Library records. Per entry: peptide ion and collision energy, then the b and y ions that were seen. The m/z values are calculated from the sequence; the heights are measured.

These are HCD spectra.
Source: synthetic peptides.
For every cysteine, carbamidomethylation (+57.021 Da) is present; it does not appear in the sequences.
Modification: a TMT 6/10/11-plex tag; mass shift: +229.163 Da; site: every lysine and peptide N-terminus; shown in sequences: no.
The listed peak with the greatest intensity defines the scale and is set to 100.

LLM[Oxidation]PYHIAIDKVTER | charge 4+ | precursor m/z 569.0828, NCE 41
175.119	39	y(1)
343.254	35	b(1)
405.209	5	y(3)
431.271	46	y(5)^2
456.338	95	b(2)
470.947	10	y(10)^3
488.785	8	y(6)^2
500.778	10	b(6)^2
504.278	3	y(4)
545.327	20	y(7)^2
557.320	2	b(7)^2
557.652	2	y(12)^3
580.845	100	y(8)^2
590.684	2	b(11)^3
592.839	2	b(8)^2
603.374	62	b(3)
637.388	76	y(9)^2
700.427	1	b(4)
705.917	23	y(10)^2
787.449	4	y(11)^2
835.975	4	y(12)^2
861.536	5	y(5)
863.490	11	b(5)
976.562	3	y(6)
1089.646	2	y(7)
1160.684	7	y(8)
1273.768	2	y(9)

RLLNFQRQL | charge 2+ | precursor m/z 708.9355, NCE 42
132.102	14	y(1)
363.745	21	b(4)^2
386.271	90	b(1)
499.355	24	b(2)
501.308	66	b(6)^2
579.359	100	b(7)^2
643.388	41	b(8)^2
726.482	41	b(4)
805.432	41	y(6)
873.551	34	b(5)
918.516	59	y(7)
1001.609	48	b(6)
1031.600	97	y(8)

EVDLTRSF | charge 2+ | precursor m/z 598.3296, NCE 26
166.086	7	y(1)
253.118	16	y(2)
359.213	12	b(1)
458.281	15	b(2)
472.274	39	b(6)^2
515.790	23	b(7)^2
573.308	100	b(3)
623.351	92	y(5)
686.392	16	b(4)
738.378	11	y(6)
787.440	14	b(5)
837.446	19	y(7)

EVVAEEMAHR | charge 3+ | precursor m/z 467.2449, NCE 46
156.593	4	y(2)^2
175.119	39	y(1)
192.111	2	y(3)^2
312.178	11	y(2)
359.213	100	b(1)
383.215	19	y(3)
458.281	86	b(2)
514.255	15	y(4)
557.350	44	b(3)
628.387	18	b(4)
643.298	8	y(5)
757.429	7	b(5)
772.341	4	y(6)
843.378	3	y(7)
886.472	1	b(6)

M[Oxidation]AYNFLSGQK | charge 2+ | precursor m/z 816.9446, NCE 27
376.276	84	y(1)
377.206	66	b(1)
448.243	34	b(2)
561.356	70	y(3)
611.306	41	b(3)
648.388	100	y(4)
725.349	34	b(4)
761.472	69	y(5)
872.417	36	b(5)
908.540	53	y(6)
985.501	33	b(6)
1022.583	55	y(7)
1185.646	42	y(8)
1256.684	66	y(9)

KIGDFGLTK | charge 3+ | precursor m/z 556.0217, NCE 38
294.218	12	b(1)^2
350.760	6	b(2)^2
376.276	14	y(1)
379.270	6	b(3)^2
436.784	100	b(4)^2
477.323	22	y(2)
510.318	7	b(5)^2
538.829	21	b(6)^2
587.428	4	b(1)
590.407	5	y(3)
595.371	12	b(7)^2
645.895	5	b(8)^2
647.429	13	y(4)
700.512	1	b(2)
794.497	20	y(5)
872.561	5	b(4)
909.524	2	y(6)
966.546	5	y(7)
1076.651	2	b(6)
1079.630	4	y(8)
1189.734	1	b(7)

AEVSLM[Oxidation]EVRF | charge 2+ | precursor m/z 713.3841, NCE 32
166.086	13	y(1)
301.207	23	b(1)
322.187	7	y(2)
421.256	100	y(3)
430.250	44	b(2)
529.318	29	b(3)
550.298	9	y(4)
616.350	40	b(4)
630.845	63	b(9)^2
729.434	47	b(5)
876.470	20	b(6)
996.518	11	y(8)
1005.512	44	b(7)
1104.581	9	b(8)
1125.561	14	y(9)

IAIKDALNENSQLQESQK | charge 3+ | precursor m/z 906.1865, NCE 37
343.254	32	b(1)
376.276	47	y(1)
414.291	28	b(2)
442.820	9	b(4)^2
500.334	100	b(5)^2
504.334	22	y(2)
527.375	15	b(3)
535.852	34	b(6)^2
591.366	60	y(3)
592.394	29	b(7)^2
649.416	34	b(8)^2
713.937	29	b(9)^2
720.409	43	y(4)
770.959	33	b(10)^2
814.475	27	b(11)^2
848.468	38	y(5)
859.450	1	y(13)^2
878.504	30	b(12)^2
884.633	4	b(4)
935.046	8	b(13)^2
961.552	25	y(6)
999.075	4	b(14)^2
999.660	17	b(5)
1063.597	2	b(15)^2
1070.697	6	b(6)
1089.610	7	y(7)
1095.592	2	y(15)^2
1152.134	1	y(16)^2
1171.142	1	b(17)^2
1176.642	8	y(8)
1183.781	5	b(7)
1187.653	4	y(17)^2
1290.685	6	y(9)
1297.824	4	b(8)
1419.728	2	y(10)
1426.867	3	b(9)
1533.771	3	y(11)
1540.910	2	b(10)
1627.942	1	b(11)
1717.892	2	y(13)
1756.000	1	b(12)

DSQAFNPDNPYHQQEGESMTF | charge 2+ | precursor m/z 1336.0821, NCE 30
345.197	29	b(1)
432.229	10	b(2)
560.288	24	b(3)
631.325	29	b(4)
778.393	43	b(5)
808.371	10	b(12)^2
872.400	19	b(13)^2
892.436	100	b(6)
928.372	14	y(8)
936.429	33	b(14)^2
1000.950	71	b(15)^2
1029.461	14	b(16)^2
1056.430	10	y(9)
1093.982	62	b(17)^2
1104.516	71	b(8)
1137.499	38	b(18)^2
1193.489	29	y(10)
1203.019	29	b(19)^2
1218.559	62	b(9)
1253.543	33	b(20)^2
1315.612	5	b(10)
1453.605	24	y(12)
1478.675	19	b(11)
1567.648	19	y(13)
1615.734	14	b(12)
1779.728	14	y(15)

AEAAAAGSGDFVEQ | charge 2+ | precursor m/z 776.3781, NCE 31
147.076	50	y(1)
276.119	25	y(2)
301.207	5	b(1)
375.187	7	y(3)
430.250	11	b(2)
501.287	12	b(3)
572.324	36	b(4)
643.361	70	b(5)
714.398	69	b(6)
771.420	35	b(7)
858.452	16	b(8)
915.473	7	b(9)
1030.500	100	b(10)
1177.569	51	b(11)
1276.637	35	b(12)
1405.680	12	b(13)

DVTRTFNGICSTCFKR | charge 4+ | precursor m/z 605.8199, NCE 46
175.119	100	y(1)
266.692	16	y(2)^2
340.226	3	y(3)^2
345.197	85	b(1)
351.211	12	b(4)^2
401.735	2	b(5)^2
420.242	4	y(4)^2
444.266	47	b(2)
470.765	7	y(5)^2
475.269	11	b(6)^2
514.281	9	y(6)^2
532.290	16	b(7)^2
532.377	4	y(2)
545.313	27	b(3)
560.801	67	b(8)^2
594.297	18	y(7)^2
617.343	15	b(9)^2
650.839	4	y(8)^2
679.350	11	y(9)^2
692.694	3	y(15)^3
697.358	12	b(10)^2
736.371	9	y(10)^2
740.874	4	b(11)^2
749.387	3	b(15)^3
791.398	3	b(12)^2
839.476	3	y(4)
860.429	2	y(12)^2
871.414	4	b(13)^2
940.524	3	y(5)
1027.556	5	y(6)
1120.595	3	b(8)
1187.586	2	y(7)

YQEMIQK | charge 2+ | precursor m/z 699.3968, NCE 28
376.276	100	y(1)
393.234	67	b(1)
504.334	77	y(2)
521.292	36	b(2)
617.418	42	y(3)
650.335	60	b(3)
748.459	57	y(4)
781.375	38	b(4)
877.501	39	y(5)
894.459	50	b(5)
1005.560	50	y(6)
1022.518	26	b(6)

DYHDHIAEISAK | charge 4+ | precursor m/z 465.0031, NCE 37
224.160	2	y(2)^2
267.676	1	y(3)^2
323.163	2	b(3)^2
345.197	7	b(1)
361.180	2	b(7)^3
376.276	63	y(1)
380.677	7	b(4)^2
404.195	2	b(8)^3
447.313	47	y(2)
449.206	100	b(5)^2
505.748	23	b(6)^2
508.260	5	b(2)
534.345	39	y(3)
541.267	31	b(7)^2
605.788	29	b(8)^2
645.319	6	b(3)
647.429	2	y(4)
662.330	4	b(9)^2
760.346	33	b(4)
897.405	6	b(5)

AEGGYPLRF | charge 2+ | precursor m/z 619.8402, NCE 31
166.086	3	y(1)
301.207	14	b(1)
322.187	3	y(2)
430.250	19	b(2)
487.271	4	b(3)
532.324	6	y(4)
537.301	39	b(8)^2
544.293	24	b(4)
695.388	2	y(5)
707.356	100	b(5)
752.409	4	y(6)
804.409	4	b(6)
809.430	34	y(7)
917.493	23	b(7)
938.473	23	y(8)